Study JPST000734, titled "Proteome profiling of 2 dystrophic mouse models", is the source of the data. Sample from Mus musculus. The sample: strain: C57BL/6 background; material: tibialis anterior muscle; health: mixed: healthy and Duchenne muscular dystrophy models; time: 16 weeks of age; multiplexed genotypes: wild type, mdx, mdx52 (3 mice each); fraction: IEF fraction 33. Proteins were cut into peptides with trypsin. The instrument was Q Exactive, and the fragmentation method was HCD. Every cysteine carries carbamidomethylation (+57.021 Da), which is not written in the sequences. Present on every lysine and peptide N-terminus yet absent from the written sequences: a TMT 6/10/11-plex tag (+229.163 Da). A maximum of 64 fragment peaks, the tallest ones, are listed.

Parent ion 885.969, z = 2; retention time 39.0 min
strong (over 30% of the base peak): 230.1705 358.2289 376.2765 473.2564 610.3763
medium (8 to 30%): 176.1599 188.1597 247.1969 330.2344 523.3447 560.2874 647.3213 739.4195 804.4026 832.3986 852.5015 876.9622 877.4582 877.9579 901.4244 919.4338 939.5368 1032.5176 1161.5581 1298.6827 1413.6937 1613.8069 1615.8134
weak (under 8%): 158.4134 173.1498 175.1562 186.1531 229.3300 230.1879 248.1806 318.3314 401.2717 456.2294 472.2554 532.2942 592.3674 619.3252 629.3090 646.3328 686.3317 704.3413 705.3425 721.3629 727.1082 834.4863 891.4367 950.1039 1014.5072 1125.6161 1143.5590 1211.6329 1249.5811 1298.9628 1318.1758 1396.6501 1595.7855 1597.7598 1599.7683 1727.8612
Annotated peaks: [(376.2765, "y(1) +K"), (523.3447, "y(2) +F"), (610.3763, "y(3) +S"), (739.4195, "y(4) +E"), (852.5015, "y(5) +L"), (939.5368, "y(6) +S"), (1298.6827, "y(10)"), (358.2289, "b(1) +Q"), (473.2564, "b(2) +D"), (560.2874, "b(3) +S"), (647.3213, "b(4) +S"), (704.3413, "b(5) +G"), (832.3986, "b(6) +Q"), (919.4338, "b(7) +S"), (1032.5176, "b(8) +L"), (1161.5581, "b(9) +E"), (592.3674, "y(3)-H2O"), (834.4863, "y(5)-H2O"), (456.2294, "b(2)-NH3"), (629.3090, "b(4)-H2O"), (686.3317, "b(5)-H2O"), (901.4244, "b(7)-H2O"), (1014.5072, "b(8)-H2O"), (1143.5590, "b(9)-H2O"), (330.2344, "a(1)"), (532.2942, "a(3)"), (619.3252, "a(4)"), (804.4026, "a(6)"), (891.4367, "a(7)"), (876.9622, "prec-H2O²⁺"), (877.4582, "prec-NH3²⁺"), (230.1705, "whole tag"), (877.9579, "prec-NH3²⁺ M+1")]
Peptide candidates:
1. QDSSGQSLESFK (99%)
Modified residues: only the fixed ones
Calculated mass: 1769.9201 Da
Intensity explained: 80%
Cleavages seen: 11 of 11
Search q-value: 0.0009
Protein's organism: Mus musculus
Observed mass: 1769.923 Da
Order not shown by the fragments: none